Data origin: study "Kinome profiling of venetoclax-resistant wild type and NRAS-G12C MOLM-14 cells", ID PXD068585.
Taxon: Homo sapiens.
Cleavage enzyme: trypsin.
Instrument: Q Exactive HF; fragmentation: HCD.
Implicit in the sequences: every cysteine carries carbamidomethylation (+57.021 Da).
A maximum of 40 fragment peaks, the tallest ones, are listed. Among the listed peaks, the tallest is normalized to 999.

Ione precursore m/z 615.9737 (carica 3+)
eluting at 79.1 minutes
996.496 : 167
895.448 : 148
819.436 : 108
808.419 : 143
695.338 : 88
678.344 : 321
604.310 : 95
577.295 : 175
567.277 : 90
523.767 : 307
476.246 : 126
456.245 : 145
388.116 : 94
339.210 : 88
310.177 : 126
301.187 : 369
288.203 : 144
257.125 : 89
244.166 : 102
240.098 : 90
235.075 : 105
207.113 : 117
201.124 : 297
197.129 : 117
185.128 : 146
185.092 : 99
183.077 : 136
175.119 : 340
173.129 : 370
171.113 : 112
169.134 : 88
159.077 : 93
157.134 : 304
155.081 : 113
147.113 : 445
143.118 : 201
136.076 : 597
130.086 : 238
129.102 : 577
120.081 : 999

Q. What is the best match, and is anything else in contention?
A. LAQQYVM(ox)TSLQQEYK [99%]

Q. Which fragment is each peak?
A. 129.10 (y1-18); 130.09 (y1-17); 136.08 (immonium Y); 147.11 (y1); 157.13 (a2); 185.13 (b2); 310.18 (y2); 567.28 (y4); 604.31 (b5); 695.34 (y5); 808.42 (y6); 895.45 (y7); 996.50 (y8)

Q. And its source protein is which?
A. Focal adhesion kinase 1 (PTK2, Q05397), residues 1003 to 1017.